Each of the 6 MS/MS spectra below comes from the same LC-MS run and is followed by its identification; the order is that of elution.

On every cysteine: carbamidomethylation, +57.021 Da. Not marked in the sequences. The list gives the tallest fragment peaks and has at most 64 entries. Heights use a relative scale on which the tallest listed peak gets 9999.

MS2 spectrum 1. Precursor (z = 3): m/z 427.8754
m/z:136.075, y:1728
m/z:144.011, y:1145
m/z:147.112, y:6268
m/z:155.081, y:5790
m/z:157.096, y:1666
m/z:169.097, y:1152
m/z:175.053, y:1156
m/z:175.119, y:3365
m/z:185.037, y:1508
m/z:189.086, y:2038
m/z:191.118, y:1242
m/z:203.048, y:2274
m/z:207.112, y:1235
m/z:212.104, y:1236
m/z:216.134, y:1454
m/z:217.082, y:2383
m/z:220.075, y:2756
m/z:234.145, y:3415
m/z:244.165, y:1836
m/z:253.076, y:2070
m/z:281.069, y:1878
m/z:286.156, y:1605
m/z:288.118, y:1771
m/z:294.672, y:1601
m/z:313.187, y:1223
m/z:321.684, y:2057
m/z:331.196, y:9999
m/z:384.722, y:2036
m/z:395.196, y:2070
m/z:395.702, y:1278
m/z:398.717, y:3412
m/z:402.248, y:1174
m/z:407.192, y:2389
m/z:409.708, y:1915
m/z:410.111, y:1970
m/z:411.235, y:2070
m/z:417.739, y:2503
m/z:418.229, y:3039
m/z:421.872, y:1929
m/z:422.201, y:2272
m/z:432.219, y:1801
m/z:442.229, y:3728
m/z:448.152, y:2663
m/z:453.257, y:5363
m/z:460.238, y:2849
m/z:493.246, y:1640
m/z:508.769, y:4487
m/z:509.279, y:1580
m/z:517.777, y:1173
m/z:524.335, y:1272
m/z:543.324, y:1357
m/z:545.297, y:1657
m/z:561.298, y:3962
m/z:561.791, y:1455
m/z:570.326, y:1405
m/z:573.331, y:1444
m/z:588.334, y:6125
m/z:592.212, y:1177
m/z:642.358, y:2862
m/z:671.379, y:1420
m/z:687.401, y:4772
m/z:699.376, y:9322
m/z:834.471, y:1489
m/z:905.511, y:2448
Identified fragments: 331.196 [y3] | 147.112 [y1] | 588.334 [y5] | 453.257 [y8++] | 687.401 [y6] | 508.769 [y9-H2O++] | 561.298 [y10++] | 442.229 [y4-H2O] | 234.145 [y2] | 460.238 [y4] | 220.075 [a2] | 448.152 [b4] | 417.739 [y7++] | 905.511 [y8] | 217.082 [SE internal] | 422.201 [precursor-NH3+++] | 189.086 [SE-CO internal] | 421.872 [precursor-H2O+++] | 288.118 [SEA internal] | 157.096 [y3-H2O++] | 286.156 [y5-NH3++] | 294.672 [y5++] | 834.471 [y7] | 216.134 [y2-H2O] | 570.326 [y5-H2O] | 313.187 [y3-H2O] | 517.777 [y9++]
Peptide call: CSEAFVKEPSK (very high, 99%)

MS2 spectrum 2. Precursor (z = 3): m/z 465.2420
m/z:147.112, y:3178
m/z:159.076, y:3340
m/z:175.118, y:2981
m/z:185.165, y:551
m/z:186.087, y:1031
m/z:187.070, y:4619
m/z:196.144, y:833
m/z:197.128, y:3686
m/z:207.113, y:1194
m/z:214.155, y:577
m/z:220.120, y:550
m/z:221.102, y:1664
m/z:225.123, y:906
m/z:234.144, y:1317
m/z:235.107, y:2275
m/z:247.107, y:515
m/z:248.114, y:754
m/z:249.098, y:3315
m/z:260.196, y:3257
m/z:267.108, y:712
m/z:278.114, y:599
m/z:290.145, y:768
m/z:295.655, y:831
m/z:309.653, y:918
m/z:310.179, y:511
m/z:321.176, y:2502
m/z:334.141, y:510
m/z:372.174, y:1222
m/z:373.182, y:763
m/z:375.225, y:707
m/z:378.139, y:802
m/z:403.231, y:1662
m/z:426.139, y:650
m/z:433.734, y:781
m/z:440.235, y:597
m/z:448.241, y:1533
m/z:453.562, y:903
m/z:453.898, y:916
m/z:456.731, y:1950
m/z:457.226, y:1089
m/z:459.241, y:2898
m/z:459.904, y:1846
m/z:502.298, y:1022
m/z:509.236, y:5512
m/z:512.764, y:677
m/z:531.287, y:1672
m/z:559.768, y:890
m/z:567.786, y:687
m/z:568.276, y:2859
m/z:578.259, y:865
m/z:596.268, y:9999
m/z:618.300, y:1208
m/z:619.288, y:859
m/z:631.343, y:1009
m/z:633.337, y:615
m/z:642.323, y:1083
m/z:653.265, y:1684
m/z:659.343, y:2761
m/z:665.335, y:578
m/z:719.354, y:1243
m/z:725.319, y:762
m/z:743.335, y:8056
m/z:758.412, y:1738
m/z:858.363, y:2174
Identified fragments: 175.118 [y1] | 459.241 [precursor-H2O+++] | 568.276 [y9-NH3++] | 659.343 [y5] | 321.176 [y5-H2O++] | 758.412 [y6] | 531.287 [y4] | 403.231 [y3] | 448.241 [y7++] | 618.300 [b5-H2O] | 642.323 [y5-NH3] | 309.653 [b5-H2O++] | 225.123 [b2-NH3] | 619.288 [b5-NH3] | 290.145 [y2] | 567.786 [y9-H2O++] | 512.764 [y8++] | 633.337 [y10++] | 214.155 [a2]
Peptide call: QLQEHVQQLDR (very high, 99%)
Probably mixed in: ADFSGMSSK, 2+, precursor 465.20. Ions: 147.112 [y1] | 187.070 [b2] | 234.144 [y2] | 334.141 [b3] | 509.236 [y5] | 596.268 [y6] | 743.335 [y7] | 858.363 [y8]

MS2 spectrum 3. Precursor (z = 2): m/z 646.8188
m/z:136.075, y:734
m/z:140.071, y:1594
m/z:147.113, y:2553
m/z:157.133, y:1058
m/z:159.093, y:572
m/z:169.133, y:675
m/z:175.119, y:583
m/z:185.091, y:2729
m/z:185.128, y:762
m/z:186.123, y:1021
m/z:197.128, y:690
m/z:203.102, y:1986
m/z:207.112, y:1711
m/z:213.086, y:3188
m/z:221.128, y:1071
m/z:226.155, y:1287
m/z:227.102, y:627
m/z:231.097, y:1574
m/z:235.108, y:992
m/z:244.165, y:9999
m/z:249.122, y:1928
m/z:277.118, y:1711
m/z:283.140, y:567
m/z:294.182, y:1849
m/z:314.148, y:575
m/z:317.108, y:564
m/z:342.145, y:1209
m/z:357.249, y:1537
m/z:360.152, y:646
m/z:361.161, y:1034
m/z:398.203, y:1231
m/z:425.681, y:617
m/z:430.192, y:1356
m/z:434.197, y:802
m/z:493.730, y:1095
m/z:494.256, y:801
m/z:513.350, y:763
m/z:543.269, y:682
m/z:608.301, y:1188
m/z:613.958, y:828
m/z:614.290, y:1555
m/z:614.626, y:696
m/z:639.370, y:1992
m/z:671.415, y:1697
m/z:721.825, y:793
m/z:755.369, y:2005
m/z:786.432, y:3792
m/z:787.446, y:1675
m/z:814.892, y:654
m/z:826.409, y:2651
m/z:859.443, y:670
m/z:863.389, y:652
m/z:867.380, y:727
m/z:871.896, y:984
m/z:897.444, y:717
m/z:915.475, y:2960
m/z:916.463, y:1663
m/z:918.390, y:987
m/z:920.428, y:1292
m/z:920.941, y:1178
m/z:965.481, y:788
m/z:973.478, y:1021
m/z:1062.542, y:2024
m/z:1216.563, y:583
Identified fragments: 244.165 [y2] | 786.432 [y7] | 213.086 [b2-H2O] | 915.475 [y8] | 147.113 [y1] | 1062.542 [y9] | 203.102 [a2] | 231.097 [b2] | 357.249 [y3] | 430.192 [DSNL internal] | 226.155 [y2-H2O] | 360.152 [b3-H2O] | 317.108 [DSN internal]
Peptide call: ETFEDSNLLPK (very high, 99%)
Probably mixed in: VPDGKPENEFAFNAEFK, 3+, precursor 646.98. Ions: 197.128 [b2] | 294.182 [y2] | 494.256 [y4] | 608.301 [y5] | 755.369 [y6] | 826.409 [y7] | 973.478 [y8] | 1216.563 [y10]

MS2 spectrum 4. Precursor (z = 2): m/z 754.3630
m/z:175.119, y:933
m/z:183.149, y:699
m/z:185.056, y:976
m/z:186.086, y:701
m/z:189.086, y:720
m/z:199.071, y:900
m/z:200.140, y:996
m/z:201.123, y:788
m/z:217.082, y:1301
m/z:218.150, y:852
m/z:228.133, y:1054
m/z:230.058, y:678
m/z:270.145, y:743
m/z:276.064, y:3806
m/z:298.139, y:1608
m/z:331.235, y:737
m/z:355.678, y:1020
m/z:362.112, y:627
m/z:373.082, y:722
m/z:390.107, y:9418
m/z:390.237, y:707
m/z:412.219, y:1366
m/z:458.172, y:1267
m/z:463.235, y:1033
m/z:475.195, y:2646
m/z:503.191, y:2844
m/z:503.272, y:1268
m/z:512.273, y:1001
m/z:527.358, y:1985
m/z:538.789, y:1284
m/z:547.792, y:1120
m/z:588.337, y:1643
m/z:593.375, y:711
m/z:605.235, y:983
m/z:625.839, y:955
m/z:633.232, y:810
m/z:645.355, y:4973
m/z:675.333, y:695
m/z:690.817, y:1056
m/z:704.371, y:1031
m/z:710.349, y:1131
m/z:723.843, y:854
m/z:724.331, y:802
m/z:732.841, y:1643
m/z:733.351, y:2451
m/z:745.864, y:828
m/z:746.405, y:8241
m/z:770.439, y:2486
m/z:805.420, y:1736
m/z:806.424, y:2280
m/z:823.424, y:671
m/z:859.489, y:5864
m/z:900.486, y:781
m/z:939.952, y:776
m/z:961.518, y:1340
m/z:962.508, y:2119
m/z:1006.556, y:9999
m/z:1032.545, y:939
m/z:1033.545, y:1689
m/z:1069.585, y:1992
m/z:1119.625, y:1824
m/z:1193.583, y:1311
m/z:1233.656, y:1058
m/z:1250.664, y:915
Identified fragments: 805.420 [y8] | 298.139 [b3-H2O] | 961.518 [y10] | 217.082 [b2] | 458.172 [b4-H2O] | 463.235 [y4] | 704.371 [y7] | 200.140 [y2-H2O] | 1032.545 [y11] | 199.071 [b2-H2O] | 218.150 [y2] | 745.864 [precursor-NH3++] | 201.123 [y2-NH3] | 189.086 [a2]
Peptide call: DTVCAGVTGAINMAK (high, 90%)

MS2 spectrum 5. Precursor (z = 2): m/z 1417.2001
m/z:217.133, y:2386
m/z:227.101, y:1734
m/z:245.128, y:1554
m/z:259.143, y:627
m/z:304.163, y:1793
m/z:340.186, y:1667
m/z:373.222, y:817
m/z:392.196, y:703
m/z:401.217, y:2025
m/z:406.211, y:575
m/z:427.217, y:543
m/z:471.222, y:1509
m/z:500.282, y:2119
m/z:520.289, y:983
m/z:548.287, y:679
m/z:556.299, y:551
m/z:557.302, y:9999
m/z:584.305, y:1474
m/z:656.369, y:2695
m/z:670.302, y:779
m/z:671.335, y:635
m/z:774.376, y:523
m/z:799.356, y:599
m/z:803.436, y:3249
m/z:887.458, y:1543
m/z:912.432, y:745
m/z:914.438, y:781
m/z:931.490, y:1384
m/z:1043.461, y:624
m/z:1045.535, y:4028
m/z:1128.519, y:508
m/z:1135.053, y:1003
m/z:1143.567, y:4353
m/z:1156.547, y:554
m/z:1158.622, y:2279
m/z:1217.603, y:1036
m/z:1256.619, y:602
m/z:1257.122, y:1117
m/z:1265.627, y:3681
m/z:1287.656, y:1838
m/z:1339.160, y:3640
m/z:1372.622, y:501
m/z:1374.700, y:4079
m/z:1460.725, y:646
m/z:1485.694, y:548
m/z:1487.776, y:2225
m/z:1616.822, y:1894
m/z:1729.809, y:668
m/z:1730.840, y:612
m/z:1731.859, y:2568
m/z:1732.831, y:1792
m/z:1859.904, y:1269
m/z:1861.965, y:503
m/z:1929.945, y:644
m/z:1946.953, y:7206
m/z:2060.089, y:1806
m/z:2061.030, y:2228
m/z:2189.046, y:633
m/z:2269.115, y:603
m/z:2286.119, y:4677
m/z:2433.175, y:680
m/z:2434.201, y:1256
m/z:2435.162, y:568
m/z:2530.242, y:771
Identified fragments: 557.302 [y5] | 1946.953 [y17] | 2286.119 [y20] | 1143.567 [y20++] | 1374.700 [y12] | 1045.535 [y9] | 1265.627 [y22++] | 1339.160 [y23++] | 803.436 [y7] | 656.369 [y6] | 1731.859 [y15] | 217.133 [FP-CO internal] | 1158.622 [y10] | 1487.776 [y13] | 500.282 [y4] | 401.217 [b4] | 1616.822 [y14] | 1287.656 [y11] | 304.163 [b3] | 227.101 [PE internal] | 340.186 [PEI internal] | 245.128 [FP internal] | 887.458 [b8] | 471.222 [PFPE internal] | 584.305 [PFPEI internal] | 931.490 [y8] | 1859.904 [y16] | 1257.122 [y22-NH3++] | 1217.603 [b11] | 1135.053 [y20-NH3++] | 520.289 [a5] | 373.222 [a4] | 670.302 [PEISQD internal] | 2530.242 [b23] | 392.196 [FPF internal] | 2433.175 [y21] | 548.287 [b5] | 1929.945 [y17-NH3] | 671.335 [PFPEIS internal] | 2189.046 [y19] | 2269.115 [y20-NH3] | 1256.619 [y22-H2O++] | 427.217 [PEIS internal] | 774.376 [b7]
Peptide call: GVFPFPEISQDELSEINQFVGPVER (very high, 99%)

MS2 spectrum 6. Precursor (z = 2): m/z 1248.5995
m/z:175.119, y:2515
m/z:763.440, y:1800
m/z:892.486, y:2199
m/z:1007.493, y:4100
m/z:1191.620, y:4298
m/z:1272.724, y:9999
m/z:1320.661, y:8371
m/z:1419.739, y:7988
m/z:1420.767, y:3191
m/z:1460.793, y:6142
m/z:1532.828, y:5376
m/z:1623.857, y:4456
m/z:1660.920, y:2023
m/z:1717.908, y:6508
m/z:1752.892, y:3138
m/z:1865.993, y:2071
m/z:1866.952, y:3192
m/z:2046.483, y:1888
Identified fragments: 1320.661 [y11] | 1419.739 [y12] | 1717.908 [y15] | 1532.828 [y13] | 1191.620 [y10] | 175.119 [y1] | 892.486 [y7] | 1660.920 [y14] | 763.440 [y6]
Peptide call: GADFDSWGQLVEAIDEYQILAR (high, 90%)

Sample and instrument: Sample species: Cricetulus griseus. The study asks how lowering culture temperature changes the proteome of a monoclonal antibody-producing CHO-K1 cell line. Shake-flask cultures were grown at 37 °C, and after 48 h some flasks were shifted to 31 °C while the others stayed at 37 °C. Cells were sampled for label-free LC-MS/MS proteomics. The sample: strain: CHO-K1 (monoclonal antibody producing); material: cells; medium: SFM-II; treatment: temperature shift to 31 °C. The protease used was trypsin. The instrument was Orbitrap Eclipse, and the fragmentation method was HCD.